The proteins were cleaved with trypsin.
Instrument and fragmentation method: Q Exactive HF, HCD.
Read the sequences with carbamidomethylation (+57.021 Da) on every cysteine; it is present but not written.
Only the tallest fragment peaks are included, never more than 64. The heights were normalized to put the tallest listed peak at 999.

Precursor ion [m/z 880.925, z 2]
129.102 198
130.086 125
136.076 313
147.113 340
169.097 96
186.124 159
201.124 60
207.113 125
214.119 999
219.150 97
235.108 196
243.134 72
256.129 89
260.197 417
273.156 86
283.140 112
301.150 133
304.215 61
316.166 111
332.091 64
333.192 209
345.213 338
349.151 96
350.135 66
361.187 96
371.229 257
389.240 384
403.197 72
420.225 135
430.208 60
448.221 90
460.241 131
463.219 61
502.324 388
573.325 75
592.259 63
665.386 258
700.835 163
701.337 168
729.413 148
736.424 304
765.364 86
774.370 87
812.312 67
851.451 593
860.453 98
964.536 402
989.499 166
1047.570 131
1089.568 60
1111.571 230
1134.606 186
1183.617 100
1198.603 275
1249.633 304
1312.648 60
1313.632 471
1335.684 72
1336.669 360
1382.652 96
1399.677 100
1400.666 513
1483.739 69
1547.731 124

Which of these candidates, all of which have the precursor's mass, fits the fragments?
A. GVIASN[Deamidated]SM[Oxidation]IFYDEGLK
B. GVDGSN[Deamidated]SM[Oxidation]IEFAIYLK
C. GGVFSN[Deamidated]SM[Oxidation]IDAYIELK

Answer: C
Matching the b and y ions to the spectrum gives 2 for A, 2 for B and 18 for C.

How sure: high
Interpreted peaks:
| m/z | ion |
|---|---|
| 129.10 | y1-H2O |
| 130.09 | y1-NH3 |
| 136.08 | Imm-Y |
| 147.11 | y1 |
| 186.12 | a3 |
| 207.11 | internal FS-CO |
| 214.12 | b3 |
| 235.11 | internal FS |
| 243.13 | internal IE |
| 260.20 | y2 |
| 333.19 | a4 |
| 350.14 | internal FSN[Deamidated] |
| 361.19 | b4 |
| 371.23 | y3-H2O |
| 389.24 | y3 |
| 420.23 | a5 |
| 430.21 | b5-H2O |
| 448.22 | b5 |
| 463.22 | internal IDAY |
| 502.32 | y4 |
| 665.39 | y5 |
| 700.84 | y12++ |
| 701.34 | y12++ iso1 |
| 736.42 | y6 |
| 765.36 | y13-H2O++ |
| 774.37 | y13++ |
| 851.45 | y7 |
| 964.54 | y8 |
| 1047.57 | y9-CH4SO |
| 1111.57 | y9 |
| 1134.61 | y10-CH4SO |
| 1198.60 | y10 |
| 1249.63 | y11-CH4SO |
| 1313.63 | y11 |
| 1336.67 | y12-CH4SO |
| 1382.65 | y12-H2O |
| 1400.67 | y12 |
| 1483.74 | y13-CH4SO |
| 1547.73 | y13 |